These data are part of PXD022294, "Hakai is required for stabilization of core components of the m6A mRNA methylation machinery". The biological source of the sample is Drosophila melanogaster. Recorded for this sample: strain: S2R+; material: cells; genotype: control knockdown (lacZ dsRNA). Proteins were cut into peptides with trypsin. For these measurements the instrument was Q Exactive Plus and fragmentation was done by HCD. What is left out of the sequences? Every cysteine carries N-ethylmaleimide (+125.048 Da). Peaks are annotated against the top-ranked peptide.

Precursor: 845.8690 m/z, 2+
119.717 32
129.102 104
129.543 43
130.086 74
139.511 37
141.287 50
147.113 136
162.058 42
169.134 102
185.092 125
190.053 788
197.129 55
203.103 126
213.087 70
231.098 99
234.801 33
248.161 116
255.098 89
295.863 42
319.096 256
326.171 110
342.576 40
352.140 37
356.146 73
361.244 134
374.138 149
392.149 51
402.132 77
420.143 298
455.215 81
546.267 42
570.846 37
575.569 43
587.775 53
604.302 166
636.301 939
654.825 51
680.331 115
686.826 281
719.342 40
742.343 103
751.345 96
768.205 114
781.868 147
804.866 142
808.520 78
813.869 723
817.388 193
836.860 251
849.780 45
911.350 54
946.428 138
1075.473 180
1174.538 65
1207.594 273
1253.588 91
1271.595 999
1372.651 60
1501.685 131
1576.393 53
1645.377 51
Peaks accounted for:
1271.60  y11
636.30  y11++
190.05  b1
813.87  precursor-CH4SO++
420.14  b3
686.83  y12++
1207.59  y11-CH4SO
319.10  b2
836.86  precursor-H2O++
817.39  y7
1075.47  y9
604.30  y11-CH4SO++
946.43  y8
147.11  y1
361.24  y3
1501.69  y13
203.10  int. ET-CO
248.16  y2
680.33  y6
326.17  int. PVE
129.10  y1-H2O
742.34  y13-H2O++
169.13  int. PV-CO
231.10  int. ET
751.35  y13++
1253.59  y11-H2O
255.10  b2-CH4SO
455.22  int. PVEE
402.13  b3-H2O
130.09  y1-NH3
356.15  b3-CH4SO
213.09  int. ET-H2O
1174.54  y10
1372.65  y12
197.13  int. PV
587.78  y10++
654.83  y12-CH4SO++
392.15  a3
162.06  a1
719.34  y13-CH4SO++
Match: [Acetyl]-M[Oxidation]ETPVEEHGM[Oxidation]DLTK
Estimated probability: 99%
Modified residues: acetylation on the N-terminus, oxidation on M1 and oxidation on M10
Chemical formula: C69H111N17O28S2
Mass error: +0.5 ppm
Share of listed intensity explained: 85%
Bonds covered: 11 of 13
Protein's organism: Drosophila melanogaster
Observed mass: 1689.723 Da